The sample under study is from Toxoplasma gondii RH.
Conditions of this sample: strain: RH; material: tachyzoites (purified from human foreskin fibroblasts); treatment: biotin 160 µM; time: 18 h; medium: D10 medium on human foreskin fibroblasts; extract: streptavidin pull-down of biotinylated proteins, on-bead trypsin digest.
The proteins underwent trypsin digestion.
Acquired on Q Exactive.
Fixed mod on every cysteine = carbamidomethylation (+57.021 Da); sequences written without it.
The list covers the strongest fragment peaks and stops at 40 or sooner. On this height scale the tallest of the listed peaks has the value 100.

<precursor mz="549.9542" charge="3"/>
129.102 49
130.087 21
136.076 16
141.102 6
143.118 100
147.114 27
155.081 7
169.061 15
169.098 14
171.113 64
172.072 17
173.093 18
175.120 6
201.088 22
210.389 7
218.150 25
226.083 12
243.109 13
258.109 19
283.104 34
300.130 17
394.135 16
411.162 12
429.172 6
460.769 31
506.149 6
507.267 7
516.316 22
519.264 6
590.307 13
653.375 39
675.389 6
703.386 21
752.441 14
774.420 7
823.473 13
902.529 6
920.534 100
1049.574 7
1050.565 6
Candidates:
1. VAEGNQEPAVHNALAK (99%)
Molecular formula: C70H114N22O24 | Calculated mass: 1646.8376 Da | Matched intensity: 78% | Bonds covered: 9 of 15 | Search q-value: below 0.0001 | Organism: Toxoplasma gondii | Measured neutral mass: 1646.841 Da
Assignments: 129.102: y1-H2O, 130.087: y1-NH3, 141.102: internal PA-CO, 143.118: a2, 147.114: y1, 169.098: internal PA, 171.113: b2, 172.072: internal GN, 173.093: internal AE-CO, 201.088: internal AE, 218.150: y2, 243.109: internal NQ, 258.109: internal QE, 300.130: internal GNQ, 429.172: internal EGNQ, 460.769: y9 2+, 516.316: y5, 519.264: internal PAVHN, 590.307: internal PAVHNA, 653.375: y6, 752.441: y7, 823.473: y8, 920.534: y9, 1049.574: y10